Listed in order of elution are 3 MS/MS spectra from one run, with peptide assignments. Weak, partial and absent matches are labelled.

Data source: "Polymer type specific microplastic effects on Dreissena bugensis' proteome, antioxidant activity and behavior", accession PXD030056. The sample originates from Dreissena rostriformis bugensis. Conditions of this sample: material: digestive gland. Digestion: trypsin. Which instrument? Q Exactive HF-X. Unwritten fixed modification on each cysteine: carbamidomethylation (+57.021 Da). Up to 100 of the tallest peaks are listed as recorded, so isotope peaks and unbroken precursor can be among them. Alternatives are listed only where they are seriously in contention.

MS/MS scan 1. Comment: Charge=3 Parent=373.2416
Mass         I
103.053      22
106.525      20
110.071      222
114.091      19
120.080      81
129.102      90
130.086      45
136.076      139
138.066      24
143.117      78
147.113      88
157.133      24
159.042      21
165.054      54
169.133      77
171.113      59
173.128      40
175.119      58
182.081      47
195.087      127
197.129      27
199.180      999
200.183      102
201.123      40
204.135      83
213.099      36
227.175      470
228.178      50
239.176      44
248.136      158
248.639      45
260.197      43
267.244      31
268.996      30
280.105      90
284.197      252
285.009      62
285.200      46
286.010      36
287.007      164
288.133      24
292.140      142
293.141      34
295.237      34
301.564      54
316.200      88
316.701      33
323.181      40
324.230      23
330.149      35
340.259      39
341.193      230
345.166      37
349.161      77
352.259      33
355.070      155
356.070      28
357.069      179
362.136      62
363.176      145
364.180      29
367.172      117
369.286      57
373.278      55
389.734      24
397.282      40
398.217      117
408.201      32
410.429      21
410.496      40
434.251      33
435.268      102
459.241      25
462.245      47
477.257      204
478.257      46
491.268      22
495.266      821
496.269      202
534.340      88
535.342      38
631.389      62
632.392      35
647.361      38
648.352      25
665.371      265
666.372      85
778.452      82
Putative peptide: ILLIGLPGHGK (50%) or ILLLGLPGHGK (50%)
Matched peaks (top candidate): imm H 110.071 | y1-H2O 129.102 | y1-NH3 130.086 | IG-CO internal 143.117 | y1 147.113 | IG internal 171.113 | GH internal 195.087 | a2 199.180 | a2 13C 200.183 | y2 204.135 | b2 227.175 | b2 13C 228.178 | y5(2+) 248.136 | y5(2+) 13C 248.639 | LIG internal 284.197 | LIG internal 13C 285.200 | PGH internal 292.140 | PGH internal 13C 293.141 | y3-H2O 323.181 | b3 340.259 | y3 341.193 | PGHG internal 349.161 | y8(2+) 389.734 | LLIG internal 397.282 | y4 398.217 | y5 495.266 | y5 13C 496.269 | y7-NH3 648.352 | y7 665.371 | y7 13C 666.372 | y8 778.452

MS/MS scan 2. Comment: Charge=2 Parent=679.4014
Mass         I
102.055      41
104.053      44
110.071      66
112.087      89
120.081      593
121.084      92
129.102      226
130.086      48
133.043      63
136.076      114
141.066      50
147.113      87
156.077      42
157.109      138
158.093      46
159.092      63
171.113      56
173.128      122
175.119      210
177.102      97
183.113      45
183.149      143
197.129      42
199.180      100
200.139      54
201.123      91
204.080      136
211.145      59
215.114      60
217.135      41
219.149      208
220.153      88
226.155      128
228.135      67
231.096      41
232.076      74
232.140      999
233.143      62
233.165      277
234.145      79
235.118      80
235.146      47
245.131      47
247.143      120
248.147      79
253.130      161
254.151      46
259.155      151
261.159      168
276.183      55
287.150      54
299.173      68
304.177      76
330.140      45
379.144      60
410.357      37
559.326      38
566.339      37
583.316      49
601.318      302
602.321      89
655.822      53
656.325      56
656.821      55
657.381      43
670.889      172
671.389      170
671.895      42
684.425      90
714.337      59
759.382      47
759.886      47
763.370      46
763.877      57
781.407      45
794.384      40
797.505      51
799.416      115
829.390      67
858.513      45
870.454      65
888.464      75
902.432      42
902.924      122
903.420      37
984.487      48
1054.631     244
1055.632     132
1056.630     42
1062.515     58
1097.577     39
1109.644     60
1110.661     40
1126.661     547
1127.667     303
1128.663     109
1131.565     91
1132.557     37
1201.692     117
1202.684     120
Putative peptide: RFPVALITLDGR (99%)
Monoisotopic mass: 1356.7878 Da
Error: +0.4 ppm
Share of listed intensity explained: 44%
Matched peaks: imm R-NH3 112.087 | imm F 120.081 | imm F 13C 121.084 | y1-H2O 157.109 | y1-NH3 158.093 | y1 175.119 | y2-NH3 215.114 | y2 232.140 | y2 13C 233.143 | a2 276.183 | b2-NH3 287.150 | b2 304.177 | y3-NH3 330.140 | parent-NH3(2+) 670.889 | parent-NH3(2+) 13C 671.389 | parent-NH3(2+) 13C2 671.895 | b6 684.425 | b7 797.505 | y8 858.513 | y10 1054.631 | y10 13C 1055.632 | y10 13C2 1056.630 | b10-NH3 1109.644 | b10 1126.661 | b10 13C 1127.667 | b10 13C2 1128.663 | y11 1201.692
Probable second peptide in the scan: FILNAPTPKDEL [z=2] - b2 261.159 | b5 559.326 | y5 601.318 | y7 799.416 | y8 870.454

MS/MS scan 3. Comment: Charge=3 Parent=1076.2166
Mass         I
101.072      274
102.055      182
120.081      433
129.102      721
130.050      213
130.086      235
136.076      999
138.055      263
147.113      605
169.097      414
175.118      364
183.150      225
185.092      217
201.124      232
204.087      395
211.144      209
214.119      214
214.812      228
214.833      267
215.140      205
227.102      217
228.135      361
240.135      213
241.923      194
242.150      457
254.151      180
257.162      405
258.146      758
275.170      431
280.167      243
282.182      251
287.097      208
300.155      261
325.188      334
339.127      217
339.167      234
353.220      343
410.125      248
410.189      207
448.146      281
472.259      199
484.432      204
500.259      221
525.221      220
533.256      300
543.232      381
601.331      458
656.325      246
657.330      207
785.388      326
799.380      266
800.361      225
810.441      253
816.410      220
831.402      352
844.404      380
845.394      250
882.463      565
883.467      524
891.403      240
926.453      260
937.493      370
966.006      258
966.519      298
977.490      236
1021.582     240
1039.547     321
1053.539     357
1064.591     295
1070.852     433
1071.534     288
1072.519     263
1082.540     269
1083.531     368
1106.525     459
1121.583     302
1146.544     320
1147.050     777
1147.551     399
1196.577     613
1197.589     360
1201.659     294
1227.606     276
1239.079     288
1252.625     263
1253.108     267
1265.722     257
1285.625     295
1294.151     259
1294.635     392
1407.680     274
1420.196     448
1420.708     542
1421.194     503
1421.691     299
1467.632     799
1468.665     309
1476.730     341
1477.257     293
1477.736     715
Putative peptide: APELLFRPDLIGDECEGIHEVLTYAIQK (90%)
Monoisotopic mass: 3225.6380 Da
Error: -3.1 ppm
Share of listed intensity explained: 34%
Matched peaks: imm Q 101.072 | imm E 102.055 | imm F 120.081 | y1-H2O 129.102 | y1-NH3 130.086 | imm Y 136.076 | y1 147.113 | b2 169.097 | y2-H2O 257.162 | y2-NH3 258.146 | y2 275.170 | EGI internal 300.155 | y10(2+) 601.331 | b7-NH3 810.441 | b9 1039.547 | y9 1064.591 | b20(2+) 1146.544 | b20(2+) 13C 1147.050 | b20(2+) 13C2 1147.551 | y10 1201.659 | b22(2+) 1252.625 | b11 1265.722 | b23-H2O(2+) 1294.151 | b23-NH3(2+) 1294.635 | b25(2+) 1420.196 | b25(2+) 13C 1420.708 | b26(2+) 1476.730